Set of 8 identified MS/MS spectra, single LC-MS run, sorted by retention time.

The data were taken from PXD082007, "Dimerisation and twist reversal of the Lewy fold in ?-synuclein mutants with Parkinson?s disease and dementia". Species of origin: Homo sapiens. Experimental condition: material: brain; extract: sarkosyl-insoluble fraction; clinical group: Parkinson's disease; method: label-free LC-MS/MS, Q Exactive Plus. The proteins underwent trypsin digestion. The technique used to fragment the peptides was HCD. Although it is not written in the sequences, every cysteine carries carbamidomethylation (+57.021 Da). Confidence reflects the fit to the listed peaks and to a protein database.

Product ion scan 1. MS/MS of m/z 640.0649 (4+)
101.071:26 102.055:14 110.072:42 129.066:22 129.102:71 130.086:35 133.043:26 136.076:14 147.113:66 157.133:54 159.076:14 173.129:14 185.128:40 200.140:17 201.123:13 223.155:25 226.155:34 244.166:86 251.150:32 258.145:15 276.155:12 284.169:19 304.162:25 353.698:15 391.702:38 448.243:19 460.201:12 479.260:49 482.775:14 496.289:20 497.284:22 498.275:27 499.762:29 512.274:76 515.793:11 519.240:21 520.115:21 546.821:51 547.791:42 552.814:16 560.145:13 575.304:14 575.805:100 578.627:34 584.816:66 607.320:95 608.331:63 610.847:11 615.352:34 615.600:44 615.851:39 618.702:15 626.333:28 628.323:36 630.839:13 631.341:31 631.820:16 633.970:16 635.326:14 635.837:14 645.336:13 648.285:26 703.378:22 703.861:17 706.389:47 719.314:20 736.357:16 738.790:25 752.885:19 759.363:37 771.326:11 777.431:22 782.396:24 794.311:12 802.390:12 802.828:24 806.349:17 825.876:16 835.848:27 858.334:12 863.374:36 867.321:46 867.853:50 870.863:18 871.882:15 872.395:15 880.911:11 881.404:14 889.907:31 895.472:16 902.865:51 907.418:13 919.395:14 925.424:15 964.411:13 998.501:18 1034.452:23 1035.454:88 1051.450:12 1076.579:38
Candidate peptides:
* HIEVQVAQETRNVSTGSAENEEK picked at isotope +2, probability 99%
Chemical formula: C104H171N33O42
Matched intensity: 29%
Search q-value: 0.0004
Neutral mass: 2556.230 Da (M+2 peak)
Order taken from the database: H1-I2, E3-V4, E9-V13, N20-E21
Fragment matches:
  147.11 y1
  276.16 y2
  519.24 y4
  648.29 y5
  719.31 y6
  806.35 y7
  863.37 y8
  964.41 y9
  1051.45 y10
  825.88 y15^2
  889.91 y16^2
  925.42 y17^2
  251.15 b2
  479.26 b4
  607.32 b5
  304.16 b5^2
  706.39 b6
  353.70 b6^2
  777.43 b7
  752.89 b13^2
  129.10 y1-18
  130.09 y1-17
  258.15 y2-18
  880.91 y16-18^2
  881.40 y16-17^2
  223.16 a2
  101.07 immonium Q
  102.06 immonium E
  110.07 immonium H

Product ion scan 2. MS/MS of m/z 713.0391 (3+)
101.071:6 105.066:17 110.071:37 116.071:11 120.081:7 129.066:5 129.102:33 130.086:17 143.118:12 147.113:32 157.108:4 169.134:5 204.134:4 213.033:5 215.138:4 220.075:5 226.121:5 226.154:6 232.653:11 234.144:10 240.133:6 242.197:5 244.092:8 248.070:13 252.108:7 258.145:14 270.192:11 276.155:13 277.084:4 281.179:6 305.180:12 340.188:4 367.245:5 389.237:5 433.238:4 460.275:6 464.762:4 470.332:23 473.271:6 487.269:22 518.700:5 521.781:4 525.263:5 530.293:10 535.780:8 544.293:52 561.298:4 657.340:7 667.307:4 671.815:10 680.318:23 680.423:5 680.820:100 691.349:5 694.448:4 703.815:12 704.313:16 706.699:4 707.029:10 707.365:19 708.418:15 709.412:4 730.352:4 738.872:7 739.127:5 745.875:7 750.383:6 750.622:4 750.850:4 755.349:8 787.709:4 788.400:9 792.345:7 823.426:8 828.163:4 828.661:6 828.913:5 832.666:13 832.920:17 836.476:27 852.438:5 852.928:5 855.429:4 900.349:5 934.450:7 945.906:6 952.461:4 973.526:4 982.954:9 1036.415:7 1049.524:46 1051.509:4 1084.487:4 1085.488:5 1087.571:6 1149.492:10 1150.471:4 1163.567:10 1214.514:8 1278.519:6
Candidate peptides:
* RIPPPFQHNPEYVQQASK picked at isotope +1, probability 99%
Chemical formula: C97H146N28O27
Matched intensity: 46%
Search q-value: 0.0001
Neutral mass: 2136.095 Da (M+1 peak)
Order taken from the database: R1-I2, P10-E11
Fragment matches:
  147.11 y1
  234.14 y2
  305.18 y3
  433.24 y4
  561.30 y5
  823.43 y7
  1049.52 y9
  525.26 y9^2
  1163.57 y10
  270.19 b2
  367.25 b3
  232.65 b4^2
  281.18 b5^2
  708.42 b6
  836.48 b7
  973.53 b8
  487.27 b8^2
  1087.57 b9
  544.29 b9^2
  657.34 b11^2
  738.87 b12^2
  788.40 b13^2
  852.44 b14^2
  129.10 y1-18
  130.09 y1-17
  535.78 b9-17^2
  730.35 b12-17^2
  242.20 a2
  680.42 a6
  706.70 precursor-18^3
  707.03 precursor-17^3
  252.11 int. HN
  101.07 immonium Q
  110.07 immonium H
  120.08 immonium F
  707.37 precursor-17^3+i

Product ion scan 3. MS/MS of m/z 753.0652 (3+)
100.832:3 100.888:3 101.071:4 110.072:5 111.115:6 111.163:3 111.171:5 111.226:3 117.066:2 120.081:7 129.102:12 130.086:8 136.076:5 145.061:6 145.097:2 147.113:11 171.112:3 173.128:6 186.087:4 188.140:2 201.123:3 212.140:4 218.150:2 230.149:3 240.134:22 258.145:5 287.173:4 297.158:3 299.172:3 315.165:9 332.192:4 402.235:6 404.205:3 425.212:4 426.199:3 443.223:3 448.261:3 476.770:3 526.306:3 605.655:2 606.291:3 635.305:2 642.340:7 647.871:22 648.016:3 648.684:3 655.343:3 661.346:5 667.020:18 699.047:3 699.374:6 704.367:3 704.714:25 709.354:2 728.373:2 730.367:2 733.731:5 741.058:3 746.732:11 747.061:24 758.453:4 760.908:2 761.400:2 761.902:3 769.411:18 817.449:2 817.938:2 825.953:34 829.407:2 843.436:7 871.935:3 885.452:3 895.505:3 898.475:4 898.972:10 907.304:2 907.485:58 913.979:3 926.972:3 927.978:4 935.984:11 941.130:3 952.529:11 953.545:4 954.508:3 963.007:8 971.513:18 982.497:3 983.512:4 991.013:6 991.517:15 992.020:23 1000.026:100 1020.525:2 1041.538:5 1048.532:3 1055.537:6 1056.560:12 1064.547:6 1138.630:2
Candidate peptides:
* GSIGQYIQDRSVGHSRIPSAK picked at isotope +1, probability 99%
Chemical formula: C96H158N32O31
Matched intensity: 77%
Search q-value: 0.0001
Neutral mass: 2256.174 Da (M+1 peak)
Order taken from the database: G1-S2, Q8-D9, S15-I17, P18-S19
Fragment matches:
  147.11 y1
  218.15 y2
  402.24 y4
  758.45 y7
  895.51 y8
  448.26 y8^2
  952.53 y9
  476.77 y9^2
  526.31 y10^2
  1138.63 y11
  647.87 y12^2
  769.41 y14^2
  825.95 y15^2
  907.49 y16^2
  971.51 y17^2
  1000.03 y18^2
  667.02 y18^3
  1056.56 y19^2
  704.71 y19^3
  145.06 b2
  258.15 b3
  315.17 b4
  443.22 b5
  606.29 b6
  927.98 b17^2
  1055.54 b20^2
  129.10 y1-18
  130.09 y1-17
  201.12 y2-17
  287.17 y3-18
  760.91 y14-17^2
  817.45 y15-17^2
  898.48 y16-18^2
  898.97 y16-17^2
  963.01 y17-17^2
  991.01 y18-18^2
  991.52 y18-17^2
  240.13 b3-18
  297.16 b4-18
  425.21 b5-18
  426.20 b5-17
  829.41 b8-18
  117.07 a2
  230.15 a3
  746.73 precursor-18^3
  747.06 precursor-17^3
  171.11 int. IG
  186.09 int. GQ
  299.17 int. IGQ
  101.07 immonium Q
  110.07 immonium H
  136.08 immonium Y
  992.02 y18-17^2+i

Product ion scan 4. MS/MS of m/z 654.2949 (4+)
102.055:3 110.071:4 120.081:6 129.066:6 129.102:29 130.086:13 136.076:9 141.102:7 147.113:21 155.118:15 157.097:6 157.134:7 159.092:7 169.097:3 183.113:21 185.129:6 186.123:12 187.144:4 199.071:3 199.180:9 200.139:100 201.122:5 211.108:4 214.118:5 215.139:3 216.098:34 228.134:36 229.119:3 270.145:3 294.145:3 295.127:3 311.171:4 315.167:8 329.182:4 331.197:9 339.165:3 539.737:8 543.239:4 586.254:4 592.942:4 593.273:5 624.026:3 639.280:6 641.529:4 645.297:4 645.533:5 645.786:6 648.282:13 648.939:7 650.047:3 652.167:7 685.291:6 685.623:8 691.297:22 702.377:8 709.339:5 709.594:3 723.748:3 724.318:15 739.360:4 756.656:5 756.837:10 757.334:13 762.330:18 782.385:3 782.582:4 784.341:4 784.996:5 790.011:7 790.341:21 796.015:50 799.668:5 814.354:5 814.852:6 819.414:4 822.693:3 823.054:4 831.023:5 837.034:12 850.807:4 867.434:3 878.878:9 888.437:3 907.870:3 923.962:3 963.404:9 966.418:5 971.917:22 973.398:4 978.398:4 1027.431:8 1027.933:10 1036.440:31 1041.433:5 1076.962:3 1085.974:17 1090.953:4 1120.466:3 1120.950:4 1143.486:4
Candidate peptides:
* NLTNVEWEDRSGGNFCRSCPSK picked at isotope +1, probability 85%
Chemical formula: C107H165N35O38S2
Matched intensity: 64%
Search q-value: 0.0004
Neutral mass: 2613.150 Da (M+1 peak)
Order taken from the database: N1-L2, R10-C19, P20-S21
Fragment matches:
  147.11 y1
  331.20 y3
  756.84 y13^2
  814.35 y14^2
  543.24 y14^3
  878.88 y15^2
  586.25 y15^3
  971.92 y16^2
  648.28 y16^3
  1036.44 y17^2
  691.30 y17^3
  1085.97 y18^2
  724.32 y18^3
  762.33 y19^3
  796.02 y20^3
  228.13 b2
  329.18 b3
  129.10 y1-18
  130.09 y1-17
  157.10 y3-18^2
  963.40 y16-17^2
  1027.43 y17-18^2
  1027.93 y17-17^2
  1076.96 y18-18^2
  211.11 b2-17
  311.17 b3-18
  200.14 a2
  186.12 int. NV-28
  187.14 int. LT-28
  201.12 int. VE-28
  214.12 int. NV
  215.14 int. LT
  216.10 int. TN
  229.12 int. VE
  315.17 int. TNV
  102.06 immonium E
  120.08 immonium F
  159.09 immonium W
  757.33 y13^2+i
  814.85 y14^2+i

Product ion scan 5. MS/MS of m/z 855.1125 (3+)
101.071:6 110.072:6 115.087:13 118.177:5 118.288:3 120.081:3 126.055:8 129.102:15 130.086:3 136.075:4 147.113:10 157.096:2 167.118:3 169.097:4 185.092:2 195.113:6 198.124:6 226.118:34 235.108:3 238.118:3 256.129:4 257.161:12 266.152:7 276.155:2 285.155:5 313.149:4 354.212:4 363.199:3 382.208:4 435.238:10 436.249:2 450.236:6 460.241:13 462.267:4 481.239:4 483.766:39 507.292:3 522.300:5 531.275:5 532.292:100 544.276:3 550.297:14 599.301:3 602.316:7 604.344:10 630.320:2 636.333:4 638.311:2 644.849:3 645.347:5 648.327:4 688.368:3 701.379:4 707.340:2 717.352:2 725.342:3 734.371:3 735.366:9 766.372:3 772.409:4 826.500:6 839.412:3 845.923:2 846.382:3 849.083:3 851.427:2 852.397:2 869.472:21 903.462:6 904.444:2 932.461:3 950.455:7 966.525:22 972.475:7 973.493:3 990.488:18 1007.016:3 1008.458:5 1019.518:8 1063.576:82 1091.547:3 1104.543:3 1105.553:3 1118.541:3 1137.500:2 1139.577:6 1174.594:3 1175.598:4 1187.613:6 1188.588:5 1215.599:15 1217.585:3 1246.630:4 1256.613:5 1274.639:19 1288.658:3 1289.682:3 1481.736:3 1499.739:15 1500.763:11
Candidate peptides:
* GGGLPPAPSPTSPASPQPPPAVAAPSEK picked at isotope +1, probability 99%
Chemical formula: C114H180N30O37
Matched intensity: 71%
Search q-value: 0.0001
Neutral mass: 2562.316 Da (M+1 peak)
Order taken from the database: G1-L4, P6-A7, P8-S12, P13-A14, P16-Q17, P25-S26
Fragment matches:
  147.11 y1
  276.16 y2
  460.24 y4
  531.28 y5
  602.32 y6
  701.38 y7
  772.41 y8
  869.47 y9
  435.24 y9^2
  966.53 y10
  483.77 y10^2
  1063.58 y11
  532.29 y11^2
  644.85 y13^2
  688.37 y14^2
  1007.02 y21^2
  1139.58 y24^2
  285.16 b4
  382.21 b5
  550.30 b7
  1019.52 b12
  1187.61 b14
  1274.64 b15
  1499.74 b17
  129.10 y1-18
  130.09 y1-17
  1174.59 y12-17
  636.33 y13-17^2
  1256.61 b15-18
  1481.74 b17-18
  257.16 a4
  354.21 a5
  522.30 a7
  157.10 int. PS-28
  167.12 int. PP-28
  169.10 int. PA
  185.09 int. PS
  195.11 int. PP
  198.12 int. PQ-28
  226.12 int. PQ
  238.12 int. APS-18
  256.13 int. APS
  266.15 int. PPA
  313.15 int. SPQ
  363.20 int. PPAP
  450.24 int. PPAPS
  462.27 int. PPPAV
  481.24 int. PASPQ
  507.29 int. PPAVAA
  101.07 immonium Q
  645.35 y13^2+i
  1175.60 y12-17+i

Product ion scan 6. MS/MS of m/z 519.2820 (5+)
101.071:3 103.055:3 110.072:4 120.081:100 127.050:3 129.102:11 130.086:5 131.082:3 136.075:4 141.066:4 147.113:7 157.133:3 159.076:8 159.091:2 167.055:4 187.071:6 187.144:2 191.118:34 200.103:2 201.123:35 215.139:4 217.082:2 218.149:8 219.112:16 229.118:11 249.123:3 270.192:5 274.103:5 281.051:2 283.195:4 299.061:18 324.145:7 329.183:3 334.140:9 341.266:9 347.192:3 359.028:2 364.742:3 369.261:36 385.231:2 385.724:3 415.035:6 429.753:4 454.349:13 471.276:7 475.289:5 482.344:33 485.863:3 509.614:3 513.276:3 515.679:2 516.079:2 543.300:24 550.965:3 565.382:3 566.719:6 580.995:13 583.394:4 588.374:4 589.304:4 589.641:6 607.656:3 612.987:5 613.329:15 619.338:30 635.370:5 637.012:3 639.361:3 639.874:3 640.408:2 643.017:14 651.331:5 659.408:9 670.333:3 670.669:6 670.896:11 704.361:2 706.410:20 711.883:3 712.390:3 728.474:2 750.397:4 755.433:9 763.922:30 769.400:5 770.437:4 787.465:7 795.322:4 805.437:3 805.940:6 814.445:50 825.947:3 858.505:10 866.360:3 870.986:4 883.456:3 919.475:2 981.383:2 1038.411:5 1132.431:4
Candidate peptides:
* RIVITGDADIDHDQALAQAIKEAK picked at isotope +1, probability 99%
Chemical formula: C111H187N33O38
Matched intensity: 36%
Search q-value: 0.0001
Neutral mass: 2591.374 Da (M+1 peak)
Order taken from the database: R1-I2, H12-L16
Fragment matches:
  147.11 y1
  218.15 y2
  347.19 y3
  475.29 y4
  588.37 y5
  659.41 y6
  787.47 y7
  858.51 y8
  429.75 y8^2
  711.88 y13^2
  769.40 y14^2
  513.28 y14^3
  825.95 y15^2
  550.97 y15^3
  883.46 y16^2
  589.30 y16^3
  612.99 y17^3
  651.33 y18^3
  670.33 y19^3
  270.19 b2
  369.26 b3
  482.34 b4
  583.39 b5
  640.41 b6
  755.43 b7
  129.10 y1-18
  130.09 y1-17
  201.12 y2-17
  329.18 y3-18
  770.44 y7-17
  385.23 y7-18^2
  385.72 y7-17^2
  565.38 b5-18
  283.20 b5-18^2
  341.27 a3
  454.35 a4
  515.68 precursor-17^5
  274.10 int. TGD
  101.07 immonium Q
  110.07 immonium H
  589.64 y16^3+i
  670.67 y19^3+i
  712.39 y13^2+i

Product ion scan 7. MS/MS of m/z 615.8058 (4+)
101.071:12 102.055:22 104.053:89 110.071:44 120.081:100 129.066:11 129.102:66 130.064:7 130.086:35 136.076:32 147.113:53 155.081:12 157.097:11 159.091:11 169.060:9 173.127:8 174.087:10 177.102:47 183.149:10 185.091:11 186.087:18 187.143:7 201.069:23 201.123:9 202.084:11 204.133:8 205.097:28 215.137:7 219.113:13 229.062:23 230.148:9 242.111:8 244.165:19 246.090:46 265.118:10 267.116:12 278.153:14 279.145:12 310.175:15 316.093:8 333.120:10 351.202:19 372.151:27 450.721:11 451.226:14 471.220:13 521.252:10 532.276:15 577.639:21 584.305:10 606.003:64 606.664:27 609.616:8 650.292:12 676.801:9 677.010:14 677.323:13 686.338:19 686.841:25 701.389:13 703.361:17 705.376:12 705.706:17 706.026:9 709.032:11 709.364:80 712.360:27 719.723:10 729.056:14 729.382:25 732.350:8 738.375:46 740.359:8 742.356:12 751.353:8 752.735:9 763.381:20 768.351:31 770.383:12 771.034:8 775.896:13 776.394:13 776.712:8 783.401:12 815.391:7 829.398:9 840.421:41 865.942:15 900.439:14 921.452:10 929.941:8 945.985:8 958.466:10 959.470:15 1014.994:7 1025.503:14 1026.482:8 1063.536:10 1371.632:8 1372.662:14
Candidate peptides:
* MNSPGLQTKEPSSSLHLEGWMK picked at isotope +3, probability 85%
Chemical formula: C106H169N29O34S2
Matched intensity: 38%
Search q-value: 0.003
Neutral mass: 2459.194 Da (M+3 peak)
Order taken from the database: M1-N2, P4-T8, K9-E10, P11-L15, G19-W20
Fragment matches:
  147.11 y1
  278.15 y2
  521.25 y4
  650.29 y5
  763.38 y6
  900.44 y7
  450.72 y7^2
  686.34 y12^2
  709.03 y19^3
  246.09 b2
  333.12 b3
  829.40 b8
  771.03 b21^3
  129.10 y1-18
  130.09 y1-17
  677.32 y12-18^2
  742.36 y13-17^2
  229.06 b2-17
  316.09 b3-17
  770.38 b15-18^2
  242.11 int. SPG
  101.07 immonium Q
  102.06 immonium E
  104.05 immonium M
  110.07 immonium H
  159.09 immonium W
  451.23 y7^2+i
  686.84 y12^2+i
  709.36 y19^3+i

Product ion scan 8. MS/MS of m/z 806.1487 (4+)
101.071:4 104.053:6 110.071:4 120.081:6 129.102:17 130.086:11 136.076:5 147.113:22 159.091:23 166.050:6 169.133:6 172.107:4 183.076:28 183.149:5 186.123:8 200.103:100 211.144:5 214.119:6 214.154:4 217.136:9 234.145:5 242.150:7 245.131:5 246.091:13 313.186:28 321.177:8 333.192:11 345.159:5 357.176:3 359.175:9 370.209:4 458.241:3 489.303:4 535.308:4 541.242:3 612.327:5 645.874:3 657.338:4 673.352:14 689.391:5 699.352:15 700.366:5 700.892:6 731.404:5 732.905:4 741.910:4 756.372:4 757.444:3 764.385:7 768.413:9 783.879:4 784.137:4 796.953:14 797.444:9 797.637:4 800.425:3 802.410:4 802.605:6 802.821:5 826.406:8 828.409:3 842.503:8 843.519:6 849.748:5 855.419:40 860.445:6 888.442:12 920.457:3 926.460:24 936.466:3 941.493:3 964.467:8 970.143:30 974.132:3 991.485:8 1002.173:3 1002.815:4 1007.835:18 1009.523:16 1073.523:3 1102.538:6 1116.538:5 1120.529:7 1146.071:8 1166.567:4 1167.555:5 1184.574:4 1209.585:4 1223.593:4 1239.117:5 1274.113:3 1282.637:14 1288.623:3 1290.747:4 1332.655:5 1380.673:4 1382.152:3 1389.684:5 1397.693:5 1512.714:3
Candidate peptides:
* AQIMNVSWSADHRVIDGATMSRFSNLWK picked at isotope +1, probability 85%
* AQIMN[Deamidated]VSWSADHRVIDGATMSRFSNLWK, probability 5%
Either deamidation, or the instrument picked a heavier isotope.
Chemical formula: C141H218N42O41S2
Matched intensity: 68%
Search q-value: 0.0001
Neutral mass: 3220.566 Da (M+1 peak)
Order taken from the database: A1-Q2, A10-D11, H12-I15, G17-L26
Fragment matches (top candidate):
  147.11 y1
  333.19 y2
  1397.69 y12
  699.35 y12^2
  1512.71 y13
  1009.52 y17^2
  673.35 y17^3
  1102.54 y19^2
  1146.07 y20^2
  764.39 y20^3
  1239.12 y21^2
  826.41 y21^3
  1282.64 y22^2
  855.42 y22^3
  888.44 y23^3
  926.46 y24^3
  970.14 y25^3
  1007.84 y26^3
  200.10 b2
  313.19 b3
  657.34 b6
  129.10 y1-18
  130.09 y1-17
  1380.67 y12-17
  1274.11 y22-17^2
  183.08 b2-17
  541.24 b5-17
  172.11 a2
  186.12 int. NV-28
  214.12 int. NV
  214.15 int. QI-28
  217.14 int. IM-28
  242.15 int. QI
  245.13 int. IM
  246.09 int. MN
  345.16 int. MNV
  357.18 int. IDGA
  359.18 int. IMN
  458.24 int. IMNV
  101.07 immonium Q
  104.05 immonium M
  110.07 immonium H
  120.08 immonium F
  159.09 immonium W